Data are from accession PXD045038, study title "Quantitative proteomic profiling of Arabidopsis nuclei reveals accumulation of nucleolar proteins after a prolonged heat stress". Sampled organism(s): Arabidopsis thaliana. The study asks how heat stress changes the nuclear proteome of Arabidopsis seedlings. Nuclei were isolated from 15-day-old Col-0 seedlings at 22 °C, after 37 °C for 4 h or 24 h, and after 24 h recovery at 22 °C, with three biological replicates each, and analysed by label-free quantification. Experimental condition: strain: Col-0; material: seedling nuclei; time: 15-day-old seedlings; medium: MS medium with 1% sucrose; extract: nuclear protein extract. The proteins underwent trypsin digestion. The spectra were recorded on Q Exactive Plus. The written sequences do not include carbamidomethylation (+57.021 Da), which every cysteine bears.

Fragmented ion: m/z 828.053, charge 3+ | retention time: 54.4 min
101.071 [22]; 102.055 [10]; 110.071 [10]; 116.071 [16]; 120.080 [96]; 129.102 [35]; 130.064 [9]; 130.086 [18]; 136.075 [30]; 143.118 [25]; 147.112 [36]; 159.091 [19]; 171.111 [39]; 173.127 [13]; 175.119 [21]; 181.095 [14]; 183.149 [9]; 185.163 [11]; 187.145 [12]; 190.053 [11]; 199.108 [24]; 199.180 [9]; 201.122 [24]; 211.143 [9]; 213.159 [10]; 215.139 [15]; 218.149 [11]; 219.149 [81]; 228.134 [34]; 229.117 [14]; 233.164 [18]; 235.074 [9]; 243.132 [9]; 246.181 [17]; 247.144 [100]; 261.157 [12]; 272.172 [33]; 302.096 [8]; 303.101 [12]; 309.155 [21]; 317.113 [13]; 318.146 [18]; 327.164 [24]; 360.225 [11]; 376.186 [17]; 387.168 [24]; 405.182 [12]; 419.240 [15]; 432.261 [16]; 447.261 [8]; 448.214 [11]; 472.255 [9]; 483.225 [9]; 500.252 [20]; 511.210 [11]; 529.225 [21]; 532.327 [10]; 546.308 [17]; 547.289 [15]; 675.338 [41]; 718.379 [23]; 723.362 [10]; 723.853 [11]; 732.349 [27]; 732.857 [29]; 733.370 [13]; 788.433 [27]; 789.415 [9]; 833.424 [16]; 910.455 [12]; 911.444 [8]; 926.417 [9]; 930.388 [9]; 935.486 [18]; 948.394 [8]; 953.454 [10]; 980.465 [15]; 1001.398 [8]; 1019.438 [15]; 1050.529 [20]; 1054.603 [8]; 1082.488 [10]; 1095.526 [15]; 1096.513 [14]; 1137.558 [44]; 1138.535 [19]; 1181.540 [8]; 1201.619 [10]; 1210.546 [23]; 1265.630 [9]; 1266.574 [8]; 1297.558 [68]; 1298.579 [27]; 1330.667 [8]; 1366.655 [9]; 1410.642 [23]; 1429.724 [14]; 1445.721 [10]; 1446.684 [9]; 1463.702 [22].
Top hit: GLM(+15.99)SIEDDAAPTQSDFIENWVK
Confidence in the match: 0.99
Elemental formula: C108H164N26O39S | Monoisotopic mass: 2481.1370 Da | Cleavages seen: 16 of 21 | Observed mass: 2481.137 Da
Annotation: 147.11 -> y1; 246.18 -> y2; 432.26 -> y3; 546.31 -> y4; 675.34 -> y5; 788.43 -> y6; 935.49 -> y7; 1050.53 -> y8; 1137.56 -> y9; 1265.63 -> y10; 1366.66 -> y11; 1463.70 -> y12; 732.35 -> y12^2+; 171.11 -> b2; 318.15 -> b3; 405.18 -> b4; 948.39 -> b9; 1019.44 -> b10; 129.10 -> y1-H2O; 130.09 -> y1-NH3; 1445.72 -> y12-H2O; 1446.68 -> y12-NH3; 723.36 -> y12-H2O^2+; 723.85 -> y12-NH3^2+; 387.17 -> b4-H2O; 500.25 -> b5-H2O; 930.39 -> b9-H2O; 143.12 -> a2; 302.10 -> internal DDA; 309.16 -> internal PTQ-H2O; 327.16 -> internal PTQ; 376.19 -> internal DFI; 529.23 -> internal PTQSD; 101.07 -> immonium Q; 102.06 -> immonium E; 120.08 -> immonium F; 159.09 -> immonium W; 732.86 -> y12^2+ 13C